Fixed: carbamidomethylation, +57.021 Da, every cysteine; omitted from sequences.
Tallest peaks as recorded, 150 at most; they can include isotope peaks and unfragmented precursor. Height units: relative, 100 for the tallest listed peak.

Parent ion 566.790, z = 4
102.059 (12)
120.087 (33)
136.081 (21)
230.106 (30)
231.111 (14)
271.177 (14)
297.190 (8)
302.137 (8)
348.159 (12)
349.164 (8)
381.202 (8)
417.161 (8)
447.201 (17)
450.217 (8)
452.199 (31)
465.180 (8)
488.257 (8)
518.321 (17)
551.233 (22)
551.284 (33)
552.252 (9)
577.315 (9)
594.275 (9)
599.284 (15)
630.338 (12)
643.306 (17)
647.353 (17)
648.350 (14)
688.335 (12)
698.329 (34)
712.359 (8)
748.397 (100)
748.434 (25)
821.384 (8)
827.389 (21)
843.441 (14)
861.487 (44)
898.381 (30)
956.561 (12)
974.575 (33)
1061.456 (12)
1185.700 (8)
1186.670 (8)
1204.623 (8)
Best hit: GHAADVFEAYTQLLTEMVLR [90%]
Modified residues: none; Calculated monoisotopic mass: 2263.1307 Da; Explained intensity: 39%; Bonds covered: 7 of 19; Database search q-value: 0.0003; From protein: E3 ubiquitin-protein ligase UBR4 (UBR4, Q5T4S7); Protein positions: 3147-3166; Protein's organism: Homo sapiens; Order not fixed by the main ion series: G1-F7, E8-Y10, T11-Q12, M17-R20
Annotated peaks: y2-NH3 = 271.177; FEA internal = 348.159; y4 = 518.321; y5-NH3 = 630.338; y5 = 647.353; b7 = 698.329; y6 = 748.397; y7 = 861.487; y8-H2O = 956.561; y8 = 974.575; b10 = 1061.456; y10-NH3 = 1186.670

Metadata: The sample was prepared from Homo sapiens. Shotgun proteome profiling of a human induced pluripotent stem cell line using a long monolithic silica C18 column without prefractionation. Replicate injections were measured to build a protein database; no experimental comparison is designed. Sample conditions: material: induced pluripotent stem cells; strain: 32R1-P32. Proteins were proteolysed with trypsin. Spectra were acquired on TripleTOF 5600.